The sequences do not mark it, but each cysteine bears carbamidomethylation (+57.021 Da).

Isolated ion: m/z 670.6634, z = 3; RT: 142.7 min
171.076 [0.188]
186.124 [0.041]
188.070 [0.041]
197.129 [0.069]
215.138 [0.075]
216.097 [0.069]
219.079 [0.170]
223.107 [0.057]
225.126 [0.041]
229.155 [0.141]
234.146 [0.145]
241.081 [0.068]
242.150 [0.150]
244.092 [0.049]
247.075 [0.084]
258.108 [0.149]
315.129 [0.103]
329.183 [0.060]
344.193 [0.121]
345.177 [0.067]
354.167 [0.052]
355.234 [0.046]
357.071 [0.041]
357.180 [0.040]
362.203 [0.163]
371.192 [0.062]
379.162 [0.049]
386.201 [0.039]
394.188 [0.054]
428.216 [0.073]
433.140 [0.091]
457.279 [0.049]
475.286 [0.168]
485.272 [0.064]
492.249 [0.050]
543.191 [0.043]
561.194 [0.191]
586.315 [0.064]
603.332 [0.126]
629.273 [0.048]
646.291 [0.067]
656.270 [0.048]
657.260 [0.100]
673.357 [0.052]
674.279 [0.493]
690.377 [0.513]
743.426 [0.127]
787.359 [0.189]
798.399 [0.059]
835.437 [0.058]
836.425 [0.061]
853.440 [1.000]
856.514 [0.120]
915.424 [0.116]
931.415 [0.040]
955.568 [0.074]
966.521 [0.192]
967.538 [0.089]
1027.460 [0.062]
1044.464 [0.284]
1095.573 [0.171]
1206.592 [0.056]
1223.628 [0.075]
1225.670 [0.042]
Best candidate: N[+0.9840]MADQIIQEIYSQIQSK
Conf.: 0.98
Modified residues: deamidation on N1 | Chemical formula: C86H140N22O31S | Calculated mass: 2008.9776 Da | Mass error: -4.6 ppm | Explained intensity: 74% | Protein's organism: Cricetulus griseus | Order taken from the database: N1-M2, A3-D4, S12-Q13, S16-K17
Marked peaks:
ion	m/z
y2 +SK	234.146
y3 +Q	362.203
y4 +I	475.286
y6 +SQ	690.377
y7 +Y	853.440
y8 +I	966.521
y9 +E	1095.573
y10 +Q	1223.628
b2 +N[+0.9840]M	247.075
b4 +AD	433.140
b5 +Q	561.194
b6 +I	674.279
b7 +I	787.359
b8 +Q	915.424
b9 +E	1044.464
y3-H2O	344.193
y3-NH3	345.177
y4-H2O	457.279
y5-NH3	586.315
y6-NH3	673.357
y7-H2O	835.437
y7-NH3	836.425
y10-NH3	1206.592
b5-H2O	543.191
b6-H2O	656.270
b6-NH3	657.260
a2	219.079
internal SQ	216.097
internal QI	242.150
internal DQ	244.092
internal QE	258.108
internal ADQ	315.129
internal SQI	329.183
internal QII	355.234
internal IQE	371.192
internal YSQ	379.162
internal ADQI	428.216

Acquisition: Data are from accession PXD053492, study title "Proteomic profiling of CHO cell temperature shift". The origin of the sample is Cricetulus griseus. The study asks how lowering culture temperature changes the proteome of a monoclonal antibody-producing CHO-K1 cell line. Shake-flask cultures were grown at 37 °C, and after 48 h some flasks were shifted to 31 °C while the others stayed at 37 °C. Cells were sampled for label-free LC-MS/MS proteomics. Recorded for this sample: strain: CHO-K1 (monoclonal antibody producing); material: cells; medium: SFM-II; treatment: 37 °C (no shift). The protein sample was treated with trypsin for digestion. Which instrument and fragmentation? Orbitrap Eclipse and HCD.